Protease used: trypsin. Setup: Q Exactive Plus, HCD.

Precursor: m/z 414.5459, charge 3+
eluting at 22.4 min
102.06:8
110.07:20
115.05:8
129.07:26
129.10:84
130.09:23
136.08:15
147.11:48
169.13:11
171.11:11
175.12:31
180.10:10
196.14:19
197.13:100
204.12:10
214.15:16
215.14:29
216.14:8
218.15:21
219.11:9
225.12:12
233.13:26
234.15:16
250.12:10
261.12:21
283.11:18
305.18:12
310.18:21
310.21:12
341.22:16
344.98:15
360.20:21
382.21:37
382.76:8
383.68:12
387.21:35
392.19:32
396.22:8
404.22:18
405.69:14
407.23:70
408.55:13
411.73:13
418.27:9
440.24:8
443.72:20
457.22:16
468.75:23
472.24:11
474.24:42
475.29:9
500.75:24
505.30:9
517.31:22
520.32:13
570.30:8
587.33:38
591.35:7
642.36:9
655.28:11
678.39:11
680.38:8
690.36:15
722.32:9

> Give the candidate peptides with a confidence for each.
QIGGPM[+15.9949]HSLASK
Match probability: 0.85
Next best: another sequence or form (0.15)

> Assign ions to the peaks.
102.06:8 unknown
110.07:20 imm(H)
115.05:8 unknown
129.07:26 unknown
129.10:84 y_1-H2O
130.09:23 y_1-NH3
136.08:15 unknown
147.11:48 y_1
169.13:11 unknown
171.11:11 unknown
175.12:31 unknown
180.10:10 unknown
196.14:19 unknown
197.13:100 unknown
204.12:10 unknown
214.15:16 a_2
215.14:29 unknown
216.14:8 y_2-H2O
218.15:21 unknown
219.11:9 unknown
225.12:12 b_2-NH3
233.13:26 unknown
234.15:16 y_2
250.12:10 unknown
261.12:21 unknown
283.11:18 unknown
305.18:12 y_3
310.18:21 unknown
310.21:12 unknown
341.22:16 unknown
344.98:15 unknown
360.20:21 unknown
382.21:37 unknown
382.76:8 unknown
383.68:12 unknown
387.21:35 unknown
392.19:32 unknown
396.22:8 unknown
404.22:18 unknown
405.69:14 unknown
407.23:70 unknown
408.55:13 prec-H2O+++
411.73:13 y_8-CH4SO++
418.27:9 y_4
440.24:8 y_9-CH4SO++
443.72:20 y_8++
457.22:16 unknown
468.75:23 y_10-CH4SO++
472.24:11 y_9++
474.24:42 unknown
475.29:9 unknown
500.75:24 y_10++
505.30:9 y_5
517.31:22 unknown
520.32:13 unknown
570.30:8 unknown
587.33:38 unknown
591.35:7 unknown
642.36:9 y_6
655.28:11 unknown
678.39:11 unknown
680.38:8 unknown
690.36:15 unknown
722.32:9 unknown

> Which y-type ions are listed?
y1, y2, y3, y4, y5, y6, y8, y9 and y10.

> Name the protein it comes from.
1-deoxy-D-xylulose-5-phosphate synthase (AXG93_909s1130, A0A176VFQ7), residues 315 to 326.

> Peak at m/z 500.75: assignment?
At m/z 500.75 the ion is y_10++, which denotes the last 10 residues (GGPMHSLASK), charge 2+.